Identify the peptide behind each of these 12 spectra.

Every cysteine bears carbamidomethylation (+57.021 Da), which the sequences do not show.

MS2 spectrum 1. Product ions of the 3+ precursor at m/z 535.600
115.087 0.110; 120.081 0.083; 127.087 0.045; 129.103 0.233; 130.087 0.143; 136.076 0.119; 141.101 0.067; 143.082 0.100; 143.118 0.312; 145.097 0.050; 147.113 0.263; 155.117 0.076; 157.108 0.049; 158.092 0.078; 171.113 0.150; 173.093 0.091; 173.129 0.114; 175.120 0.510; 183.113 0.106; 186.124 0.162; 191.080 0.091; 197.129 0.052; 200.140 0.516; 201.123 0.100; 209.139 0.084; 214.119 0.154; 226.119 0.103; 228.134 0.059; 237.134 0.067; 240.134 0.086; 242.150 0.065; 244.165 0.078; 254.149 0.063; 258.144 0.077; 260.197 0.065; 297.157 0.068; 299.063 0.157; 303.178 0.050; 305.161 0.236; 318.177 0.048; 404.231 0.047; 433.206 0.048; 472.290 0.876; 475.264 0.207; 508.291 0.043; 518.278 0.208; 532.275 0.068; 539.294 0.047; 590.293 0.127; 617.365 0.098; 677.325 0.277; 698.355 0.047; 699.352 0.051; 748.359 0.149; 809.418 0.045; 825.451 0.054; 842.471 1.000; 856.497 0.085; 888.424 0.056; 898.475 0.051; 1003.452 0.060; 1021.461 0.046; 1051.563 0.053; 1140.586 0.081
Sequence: AAVTAVADGTASDAQTR
Certainty: secure
Other contenders: none
Monoisotopic mass: 1603.7802 Da | Explained intensity: 21% | Backbone bonds with an ion: 9 of 16 | Protein match: Secreted protein (SRIMR7_41465, A0ABY3ZEQ9) | Residues: 64-80 | Organism: Streptomyces rimosus | Precursor neutral mass: 1603.778 Da
Ion assignments: a2 at 115.087 | b2 at 143.082 | y1-H2O at 157.108 | y1-NH3 at 158.092 | y1 at 175.120 | b3 at 242.150 | y3 at 404.231 | y4 at 475.264 | y5 at 590.293 | y6 at 677.325 | y7 at 748.359 | y9-H2O at 888.424 | y10-H2O at 1003.452 | y10 at 1021.461

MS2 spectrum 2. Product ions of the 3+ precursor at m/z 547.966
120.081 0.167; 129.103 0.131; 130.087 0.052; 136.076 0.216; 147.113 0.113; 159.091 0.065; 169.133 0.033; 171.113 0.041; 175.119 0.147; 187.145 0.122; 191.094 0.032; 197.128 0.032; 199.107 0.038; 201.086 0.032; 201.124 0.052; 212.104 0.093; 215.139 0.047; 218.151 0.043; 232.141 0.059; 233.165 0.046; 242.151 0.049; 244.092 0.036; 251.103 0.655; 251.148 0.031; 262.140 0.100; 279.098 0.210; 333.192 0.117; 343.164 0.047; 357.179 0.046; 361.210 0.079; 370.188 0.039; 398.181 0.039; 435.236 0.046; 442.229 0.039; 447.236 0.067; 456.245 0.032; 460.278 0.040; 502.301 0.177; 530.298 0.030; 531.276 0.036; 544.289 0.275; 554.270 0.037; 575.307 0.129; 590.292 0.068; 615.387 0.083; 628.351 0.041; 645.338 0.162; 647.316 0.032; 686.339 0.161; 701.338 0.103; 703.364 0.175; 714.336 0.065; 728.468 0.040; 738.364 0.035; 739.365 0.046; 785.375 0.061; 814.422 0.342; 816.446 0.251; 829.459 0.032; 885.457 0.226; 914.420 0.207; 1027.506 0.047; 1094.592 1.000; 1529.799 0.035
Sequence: ERVEEAAELLGAGVAK
Certainty: probable
Other contenders: none
Monoisotopic mass: 1640.8733 Da | Explained intensity: 15% | Backbone bonds with an ion: 7 of 15 | Protein match: Thiamine pyrophosphate-containing protein YdaP (ydaP, A0ABY3YWH3) | Residues: 224-239 | Organism: Streptomyces rimosus | Precursor neutral mass: 1640.876 Da
Ion assignments: y1-H2O at 129.103 | y1-NH3 at 130.087 | y1 at 147.113 | y2-NH3 at 201.124 | y2 at 218.151 | y6 at 502.301 | y7 at 615.387 | b6 at 714.336 | y8 at 728.468 | b7 at 785.375 | b8 at 914.420 | b9 at 1027.506

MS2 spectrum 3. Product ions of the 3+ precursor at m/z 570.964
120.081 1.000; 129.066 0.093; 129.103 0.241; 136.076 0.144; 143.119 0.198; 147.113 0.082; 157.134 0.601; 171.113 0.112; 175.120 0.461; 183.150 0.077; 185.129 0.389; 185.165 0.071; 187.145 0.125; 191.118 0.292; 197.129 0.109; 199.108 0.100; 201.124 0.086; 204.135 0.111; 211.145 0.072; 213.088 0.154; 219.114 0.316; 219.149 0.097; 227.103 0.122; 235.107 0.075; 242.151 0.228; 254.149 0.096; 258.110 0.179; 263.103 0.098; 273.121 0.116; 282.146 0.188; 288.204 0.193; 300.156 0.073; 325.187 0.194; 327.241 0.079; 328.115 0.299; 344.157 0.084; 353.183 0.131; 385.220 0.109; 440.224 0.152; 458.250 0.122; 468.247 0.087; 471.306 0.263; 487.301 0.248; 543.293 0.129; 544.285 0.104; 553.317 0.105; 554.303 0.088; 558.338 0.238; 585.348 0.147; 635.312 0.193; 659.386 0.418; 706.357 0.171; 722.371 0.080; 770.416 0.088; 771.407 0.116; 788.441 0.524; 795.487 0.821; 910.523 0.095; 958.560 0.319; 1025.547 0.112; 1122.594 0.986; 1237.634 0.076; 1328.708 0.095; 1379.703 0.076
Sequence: FAIAADPDDPLNPAKR
Certainty: secure
Other contenders: none
Monoisotopic mass: 1709.8737 Da | Explained intensity: 42% | Backbone bonds with an ion: 10 of 15 | Protein match: General stress protein 69 (yhdN9, A0ABY3ZC57) | Residues: 88-103 | Organism: Streptomyces rimosus | Precursor neutral mass: 1709.870 Da
Ion assignments: imm. F at 120.081 | y1 at 175.120 | a2 at 191.118 | b2 at 219.114 | int. AAD at 258.110 | int. PLN at 325.187 | int. DPD at 328.115 | b4-H2O at 385.220 | y4 at 471.306 | y5 at 585.348 | y7 at 795.487 | y8 at 910.523 | y9 at 1025.547 | y10 at 1122.594 | y11 at 1237.634 | y13 at 1379.703

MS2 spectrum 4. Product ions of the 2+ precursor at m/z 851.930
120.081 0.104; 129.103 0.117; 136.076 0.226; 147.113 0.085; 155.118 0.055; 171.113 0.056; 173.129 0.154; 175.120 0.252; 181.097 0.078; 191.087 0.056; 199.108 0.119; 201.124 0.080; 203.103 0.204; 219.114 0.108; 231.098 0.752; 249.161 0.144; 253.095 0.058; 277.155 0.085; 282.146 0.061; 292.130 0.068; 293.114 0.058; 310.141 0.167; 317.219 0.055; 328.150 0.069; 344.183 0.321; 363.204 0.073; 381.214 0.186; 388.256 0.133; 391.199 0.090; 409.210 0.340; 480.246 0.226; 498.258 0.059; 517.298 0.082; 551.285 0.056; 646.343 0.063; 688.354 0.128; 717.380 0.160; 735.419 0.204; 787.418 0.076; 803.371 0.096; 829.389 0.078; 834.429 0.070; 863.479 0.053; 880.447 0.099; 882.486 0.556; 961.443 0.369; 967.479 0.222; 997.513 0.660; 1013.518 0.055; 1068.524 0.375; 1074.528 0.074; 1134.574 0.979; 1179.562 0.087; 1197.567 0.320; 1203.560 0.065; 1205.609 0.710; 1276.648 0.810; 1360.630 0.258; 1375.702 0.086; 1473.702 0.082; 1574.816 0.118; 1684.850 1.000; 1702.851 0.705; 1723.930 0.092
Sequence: EPTVAAHDFGGYVALR
Certainty: secure
Other contenders: none
Monoisotopic mass: 1701.8475 Da | Explained intensity: 51% | Backbone bonds with an ion: 9 of 15 | Protein match: Fluoroacetate dehalogenase (SRIMR7_11820, A0ABY3YZV1) | Residues: 98-113 | Organism: Streptomyces rimosus | Precursor neutral mass: 1701.845 Da
Ion assignments: imm. F at 120.081 | imm. Y at 136.076 | int. VA at 171.113 | int. TV-CO at 173.129 | y1 at 175.120 | a2 at 199.108 | int. TV at 201.124 | int. HD at 253.095 | b3-H2O at 310.141 | b3 at 328.150 | int. GYVA at 391.199 | b4-H2O at 409.210 | b5-H2O at 480.246 | b5 at 498.258 | b6-H2O at 551.285 | y7 at 735.419 | y15^2 at 787.418 | b8-H2O at 803.371 | y8 at 882.486 | y9 at 997.513 | y10 at 1134.574 | y11 at 1205.609 | y12 at 1276.648 | precursor at 1702.851

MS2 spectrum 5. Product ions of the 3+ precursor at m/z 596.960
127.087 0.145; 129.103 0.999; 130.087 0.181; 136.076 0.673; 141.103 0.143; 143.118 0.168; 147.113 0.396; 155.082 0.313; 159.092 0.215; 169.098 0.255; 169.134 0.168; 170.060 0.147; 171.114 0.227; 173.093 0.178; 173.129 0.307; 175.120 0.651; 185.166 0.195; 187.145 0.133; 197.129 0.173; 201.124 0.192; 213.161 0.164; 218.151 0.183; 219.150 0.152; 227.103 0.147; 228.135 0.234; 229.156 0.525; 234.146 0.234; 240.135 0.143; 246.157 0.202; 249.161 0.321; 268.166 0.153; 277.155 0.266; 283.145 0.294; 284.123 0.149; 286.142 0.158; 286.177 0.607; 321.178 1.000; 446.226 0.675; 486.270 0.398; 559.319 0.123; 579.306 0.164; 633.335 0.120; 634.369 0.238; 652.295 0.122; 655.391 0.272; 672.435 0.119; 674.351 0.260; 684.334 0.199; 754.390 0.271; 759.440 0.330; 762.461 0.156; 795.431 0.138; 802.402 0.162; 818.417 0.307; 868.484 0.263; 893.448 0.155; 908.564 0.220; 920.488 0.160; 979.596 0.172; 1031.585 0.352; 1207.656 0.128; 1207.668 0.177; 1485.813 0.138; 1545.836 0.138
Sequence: APADFVTVDADQIPSDK
Certainty: probable
Other contenders: none
Monoisotopic mass: 1787.8578 Da | Explained intensity: 19% | Backbone bonds with an ion: 5 of 16 | Protein match: Phosphoglycerate kinase (pgk, A0ABY3ZB14) | Residues: 284-300 | Organism: Streptomyces rimosus | Precursor neutral mass: 1787.858 Da
Ion assignments: y1-H2O at 129.103 | y1-NH3 at 130.087 | a2 at 141.103 | y1 at 147.113 | b2 at 169.098 | b3 at 240.135 | y4 at 446.226 | b7-H2O at 684.334 | y7 at 802.402

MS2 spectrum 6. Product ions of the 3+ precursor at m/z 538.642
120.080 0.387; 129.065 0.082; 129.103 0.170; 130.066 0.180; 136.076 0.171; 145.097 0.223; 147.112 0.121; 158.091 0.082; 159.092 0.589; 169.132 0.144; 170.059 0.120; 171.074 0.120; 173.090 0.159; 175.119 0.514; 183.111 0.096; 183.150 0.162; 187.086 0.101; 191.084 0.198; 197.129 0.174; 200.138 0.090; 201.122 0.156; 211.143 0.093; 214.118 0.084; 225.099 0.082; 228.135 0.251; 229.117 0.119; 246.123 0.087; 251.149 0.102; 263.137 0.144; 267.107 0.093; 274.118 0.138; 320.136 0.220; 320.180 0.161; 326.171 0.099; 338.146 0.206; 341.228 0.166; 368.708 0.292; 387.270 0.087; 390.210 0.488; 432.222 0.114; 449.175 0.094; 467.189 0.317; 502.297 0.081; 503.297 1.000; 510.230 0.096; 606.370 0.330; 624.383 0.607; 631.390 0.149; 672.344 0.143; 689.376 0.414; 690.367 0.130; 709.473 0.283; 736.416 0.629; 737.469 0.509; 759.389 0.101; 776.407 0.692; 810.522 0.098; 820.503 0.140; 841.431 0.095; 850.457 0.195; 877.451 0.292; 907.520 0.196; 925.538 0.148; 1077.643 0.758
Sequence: ALRPVSLTSWLNTR
Certainty: secure
Other contenders: none
Monoisotopic mass: 1612.9049 Da | Explained intensity: 52% | Backbone bonds with an ion: 8 of 13 | Protein match: Secreted protein (SRIMR7_38475, A0ABY3ZCP7) | Residues: 107-120 | Organism: Streptomyces rimosus | Precursor neutral mass: 1612.904 Da
Ion assignments: y1-NH3 at 158.091 | imm. W at 159.092 | int. PV-CO at 169.132 | y1 at 175.119 | int. SL-H2O at 183.111 | int. PV at 197.129 | int. LN-CO at 200.138 | int. SL at 201.122 | int. LN at 228.135 | int. SW-CO at 246.123 | int. SW at 274.118 | b3 at 341.228 | y3 at 390.210 | y4 at 503.297 | b6-H2O at 606.370 | b6 at 624.383 | y5-NH3 at 672.344 | y5 at 689.376 | a7 at 709.473 | b7 at 737.469 | y6-NH3 at 759.389 | y6 at 776.407 | b8-H2O at 820.503 | y7 at 877.451 | b9 at 925.538

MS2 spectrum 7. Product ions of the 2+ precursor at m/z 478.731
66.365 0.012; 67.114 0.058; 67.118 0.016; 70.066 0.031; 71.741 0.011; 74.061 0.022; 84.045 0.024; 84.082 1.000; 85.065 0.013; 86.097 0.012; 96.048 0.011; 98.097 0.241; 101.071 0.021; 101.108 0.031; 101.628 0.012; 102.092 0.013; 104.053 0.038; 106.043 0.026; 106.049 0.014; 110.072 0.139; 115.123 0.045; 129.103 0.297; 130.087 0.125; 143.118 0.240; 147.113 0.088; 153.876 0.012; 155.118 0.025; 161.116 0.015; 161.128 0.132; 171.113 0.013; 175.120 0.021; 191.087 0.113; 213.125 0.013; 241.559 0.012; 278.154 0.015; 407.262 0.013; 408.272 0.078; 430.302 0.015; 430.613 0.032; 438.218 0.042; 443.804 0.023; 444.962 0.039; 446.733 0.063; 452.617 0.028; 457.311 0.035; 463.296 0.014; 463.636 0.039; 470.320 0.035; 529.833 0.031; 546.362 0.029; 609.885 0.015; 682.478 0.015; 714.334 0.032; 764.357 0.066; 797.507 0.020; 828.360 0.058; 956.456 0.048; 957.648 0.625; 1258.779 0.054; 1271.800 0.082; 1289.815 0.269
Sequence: KSM(ox)QSTMK
Certainty: probable
Other contenders: none
Monoisotopic mass: 955.4467 Da | Explained intensity: 40% | Backbone bonds with an ion: 3 of 7 | Protein match: Small ribosomal subunit protein uS3 (rpsC, A0ABY3Z3K2) | Residues: 135-142 | Organism: Streptomyces rimosus | Precursor neutral mass: 955.447 Da
Ion assignments: imm. T at 74.061 | imm. Q-NH3 at 84.045 | imm. K-NH3 at 84.082 | imm. Q at 101.071 | a1 at 101.108 | imm. M at 104.053 | y1-H2O at 129.103 | y1-NH3 at 130.087 | y1 at 147.113 | y2 at 278.154 | precursor-CH4SO^2 at 446.733 | y7-CH4SO at 764.357 | y7 at 828.360 | precursor at 956.456

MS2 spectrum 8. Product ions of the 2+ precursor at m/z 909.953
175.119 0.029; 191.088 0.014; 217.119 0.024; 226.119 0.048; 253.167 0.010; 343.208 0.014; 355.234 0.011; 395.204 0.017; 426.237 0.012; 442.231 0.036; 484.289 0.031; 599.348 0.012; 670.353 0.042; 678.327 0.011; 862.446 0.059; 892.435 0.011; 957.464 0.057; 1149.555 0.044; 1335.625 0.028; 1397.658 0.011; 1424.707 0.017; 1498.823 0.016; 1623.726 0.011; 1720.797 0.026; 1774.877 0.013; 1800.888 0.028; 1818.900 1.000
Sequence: LRVDADTADALGPEGYR
Certainty: probable
Other contenders: none
Monoisotopic mass: 1817.8908 Da | Explained intensity: 82% | Backbone bonds with an ion: 6 of 16 | Protein match: beta-N-acetylhexosaminidase (exo I2, A0ABY3Z5X8) | Residues: 79-95 | Organism: Streptomyces rimosus | Precursor neutral mass: 1817.891 Da
Ion assignments: y1 at 175.119 | b2-NH3 at 253.167 | y3 at 395.204 | b4 at 484.289 | b6 at 670.353 | y6 at 678.327 | y8 at 862.446 | b9 at 957.464 | y11 at 1149.555 | y13 at 1335.625 | b14 at 1424.707 | precursor at 1818.900

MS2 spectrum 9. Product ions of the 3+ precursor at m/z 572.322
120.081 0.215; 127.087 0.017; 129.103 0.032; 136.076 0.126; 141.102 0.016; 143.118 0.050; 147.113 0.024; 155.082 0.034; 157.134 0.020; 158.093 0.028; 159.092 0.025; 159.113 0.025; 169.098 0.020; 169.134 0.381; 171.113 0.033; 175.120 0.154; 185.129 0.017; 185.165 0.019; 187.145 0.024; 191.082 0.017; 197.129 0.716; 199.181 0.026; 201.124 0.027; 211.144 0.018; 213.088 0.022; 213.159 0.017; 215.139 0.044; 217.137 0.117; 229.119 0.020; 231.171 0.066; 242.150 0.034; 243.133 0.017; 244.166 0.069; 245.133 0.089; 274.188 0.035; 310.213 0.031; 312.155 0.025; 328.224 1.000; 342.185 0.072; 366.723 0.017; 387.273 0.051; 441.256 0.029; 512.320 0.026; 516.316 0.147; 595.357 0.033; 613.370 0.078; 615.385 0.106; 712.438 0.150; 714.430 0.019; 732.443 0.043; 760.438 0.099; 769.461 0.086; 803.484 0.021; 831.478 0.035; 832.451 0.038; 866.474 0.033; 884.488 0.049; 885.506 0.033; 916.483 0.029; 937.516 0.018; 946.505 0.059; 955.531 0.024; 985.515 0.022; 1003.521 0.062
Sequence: IRLETFADGPVELVR
Certainty: secure
Other contenders: none
Monoisotopic mass: 1713.9414 Da | Explained intensity: 32% | Backbone bonds with an ion: 11 of 14 | Protein match: Pyruvate kinase (pyk1, A0ABY3YYB1) | Residues: 72-86 | Organism: Streptomyces rimosus | Precursor neutral mass: 1713.944 Da
Ion assignments: imm. F at 120.081 | b2-NH3^2 at 127.087 | y1-NH3 at 158.093 | y1 at 175.120 | y2 at 274.188 | y3 at 387.273 | b4 at 512.320 | y4 at 516.316 | b5-H2O at 595.357 | b5 at 613.370 | y5 at 615.385 | y6 at 712.438 | a6 at 732.443 | b6 at 760.438 | y7 at 769.461 | a7 at 803.484 | b7 at 831.478 | y8-H2O at 866.474 | y8 at 884.488 | y9-H2O at 937.516 | b8 at 946.505 | y9 at 955.531 | b9-H2O at 985.515 | b9 at 1003.521

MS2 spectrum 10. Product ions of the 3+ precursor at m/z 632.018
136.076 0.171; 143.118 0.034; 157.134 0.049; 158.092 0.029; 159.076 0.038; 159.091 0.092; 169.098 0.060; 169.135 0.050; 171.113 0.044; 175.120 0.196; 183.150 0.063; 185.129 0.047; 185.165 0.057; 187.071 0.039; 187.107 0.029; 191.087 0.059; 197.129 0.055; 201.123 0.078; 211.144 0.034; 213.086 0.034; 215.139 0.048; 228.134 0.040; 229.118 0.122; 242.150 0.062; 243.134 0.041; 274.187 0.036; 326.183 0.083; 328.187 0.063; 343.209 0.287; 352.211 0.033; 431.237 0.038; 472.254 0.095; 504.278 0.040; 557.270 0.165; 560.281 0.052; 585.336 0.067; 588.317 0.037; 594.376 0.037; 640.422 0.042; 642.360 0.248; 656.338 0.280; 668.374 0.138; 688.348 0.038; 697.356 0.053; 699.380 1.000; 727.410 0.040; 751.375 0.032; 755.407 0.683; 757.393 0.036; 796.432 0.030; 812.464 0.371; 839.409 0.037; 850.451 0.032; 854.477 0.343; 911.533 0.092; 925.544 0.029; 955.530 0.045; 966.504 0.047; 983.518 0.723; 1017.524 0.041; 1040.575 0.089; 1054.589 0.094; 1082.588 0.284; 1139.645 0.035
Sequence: RGDIDVVVEVIGGIEPAR
Certainty: secure
Other contenders: none
Monoisotopic mass: 1893.0320 Da | Explained intensity: 77% | Backbone bonds with an ion: 12 of 17 | Protein match: Homoserine dehydrogenase (hom, A0ABY3YYX2) | Residues: 71-88 | Organism: Streptomyces rimosus | Precursor neutral mass: 1893.032 Da
Ion assignments: int. IG-CO at 143.118 | y1-NH3 at 158.092 | int. PA at 169.098 | int. IG at 171.113 | y1 at 175.120 | int. DI-CO at 201.123 | int. IE-CO at 215.139 | int. IGG at 228.134 | int. DI at 229.118 | int. IE at 243.134 | y3-NH3 at 326.183 | int. IDV at 328.187 | y3 at 343.209 | y4 at 472.254 | b5 at 557.270 | y5 at 585.336 | y6 at 642.360 | b6 at 656.338 | y7 at 699.380 | a7 at 727.410 | b7 at 755.407 | y8 at 812.464 | b8 at 854.477 | y9 at 911.533 | a9 at 955.530 | b9 at 983.518 | y10 at 1040.575 | a10 at 1054.589 | b10 at 1082.588 | y11 at 1139.645

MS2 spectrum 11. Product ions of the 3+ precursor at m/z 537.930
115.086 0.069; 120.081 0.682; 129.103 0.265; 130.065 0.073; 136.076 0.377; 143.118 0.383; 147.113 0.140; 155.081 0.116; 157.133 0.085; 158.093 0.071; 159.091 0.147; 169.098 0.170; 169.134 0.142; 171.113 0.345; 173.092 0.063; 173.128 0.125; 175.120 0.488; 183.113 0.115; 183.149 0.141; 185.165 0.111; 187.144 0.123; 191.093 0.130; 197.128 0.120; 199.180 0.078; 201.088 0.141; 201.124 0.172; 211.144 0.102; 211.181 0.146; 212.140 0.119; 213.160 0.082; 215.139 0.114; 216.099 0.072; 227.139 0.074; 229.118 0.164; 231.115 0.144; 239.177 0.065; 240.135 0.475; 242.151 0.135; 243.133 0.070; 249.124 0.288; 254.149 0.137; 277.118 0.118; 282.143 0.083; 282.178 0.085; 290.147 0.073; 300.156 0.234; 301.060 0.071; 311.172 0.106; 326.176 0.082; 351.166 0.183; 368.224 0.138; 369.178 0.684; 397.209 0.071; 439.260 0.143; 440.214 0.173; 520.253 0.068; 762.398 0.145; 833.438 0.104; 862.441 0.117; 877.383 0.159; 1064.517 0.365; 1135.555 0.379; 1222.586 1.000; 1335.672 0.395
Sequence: EFLSAGLGFDREDR
Certainty: probable
Other contenders: none
Monoisotopic mass: 1610.7689 Da | Explained intensity: 35% | Backbone bonds with an ion: 6 of 13 | Protein match: Adenylyl-sulfate kinase (sat/cysC, A0ABY3YXN9) | Residues: 68-81 | Organism: Streptomyces rimosus | Precursor neutral mass: 1610.768 Da
Ion assignments: imm. F at 120.081 | y1-NH3 at 158.093 | y1 at 175.120 | int. SAG at 216.099 | int. AGL at 242.151 | a2 at 249.124 | b2 at 277.118 | y2 at 290.147 | y7-NH3 at 877.383 | y9 at 1064.517 | y10 at 1135.555 | y11 at 1222.586 | y12 at 1335.672

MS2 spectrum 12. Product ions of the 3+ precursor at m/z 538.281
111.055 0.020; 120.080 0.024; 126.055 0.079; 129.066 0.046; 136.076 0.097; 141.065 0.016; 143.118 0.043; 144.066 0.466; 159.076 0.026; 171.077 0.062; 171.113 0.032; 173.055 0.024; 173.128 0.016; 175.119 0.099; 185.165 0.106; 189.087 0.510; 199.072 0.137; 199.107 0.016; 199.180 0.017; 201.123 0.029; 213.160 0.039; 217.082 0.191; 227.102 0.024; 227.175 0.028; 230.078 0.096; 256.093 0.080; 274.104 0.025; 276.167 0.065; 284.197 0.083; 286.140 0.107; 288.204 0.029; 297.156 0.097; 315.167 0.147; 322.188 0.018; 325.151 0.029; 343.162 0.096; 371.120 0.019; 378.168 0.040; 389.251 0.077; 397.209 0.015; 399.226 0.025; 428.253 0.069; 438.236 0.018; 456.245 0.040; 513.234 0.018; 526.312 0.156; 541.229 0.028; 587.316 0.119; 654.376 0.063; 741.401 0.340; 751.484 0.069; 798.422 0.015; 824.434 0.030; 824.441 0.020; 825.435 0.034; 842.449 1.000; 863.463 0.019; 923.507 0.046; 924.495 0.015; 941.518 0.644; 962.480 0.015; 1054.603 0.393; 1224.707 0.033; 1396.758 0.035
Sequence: DTGDGLLVTSQHTIR
Certainty: secure
Other contenders: none
Monoisotopic mass: 1611.8216 Da | Explained intensity: 74% | Backbone bonds with an ion: 12 of 14 | Protein match: Polyketide cyclase (SRIMR7_02440, A0ABY3YTB5) | Residues: 255-269 | Organism: Streptomyces rimosus | Precursor neutral mass: 1611.821 Da
Ion assignments: int. TG-H2O at 141.065 | int. GL-CO at 143.118 | int. TG at 159.076 | int. GL at 171.113 | int. GD at 173.055 | int. VT-CO at 173.128 | y1 at 175.119 | int. LV-CO at 185.165 | a2 at 189.087 | b2-H2O at 199.072 | int. LL-CO at 199.180 | int. VT at 201.123 | int. LV at 213.160 | b2 at 217.082 | int. LL at 227.175 | int. GDG at 230.078 | b3-H2O at 256.093 | b3 at 274.104 | int. GLL at 284.197 | int. DGL at 286.140 | y2 at 288.204 | int. GDGL at 343.162 | b4-H2O at 371.120 | y3 at 389.251 | int. DGLL at 399.226 | y4 at 526.312 | b6-H2O at 541.229 | y5 at 654.376 | y6 at 741.401 | y7-H2O at 824.434 | y7 at 842.449 | y8-H2O at 923.507 | y8-NH3 at 924.495 | y8 at 941.518 | y9 at 1054.603 | y11 at 1224.707 | y13 at 1396.758

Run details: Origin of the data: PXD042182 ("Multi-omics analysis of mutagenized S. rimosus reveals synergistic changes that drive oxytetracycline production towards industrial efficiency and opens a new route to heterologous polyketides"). organism=Streptomyces rimosus subsp. rimosus. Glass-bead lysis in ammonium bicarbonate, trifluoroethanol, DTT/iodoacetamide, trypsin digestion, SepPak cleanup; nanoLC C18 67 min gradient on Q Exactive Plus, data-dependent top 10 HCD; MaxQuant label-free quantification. The proteins underwent trypsin digestion. The peak lists were processed by MaxQuant, which moves fragments of known charge to their 1+ m/z.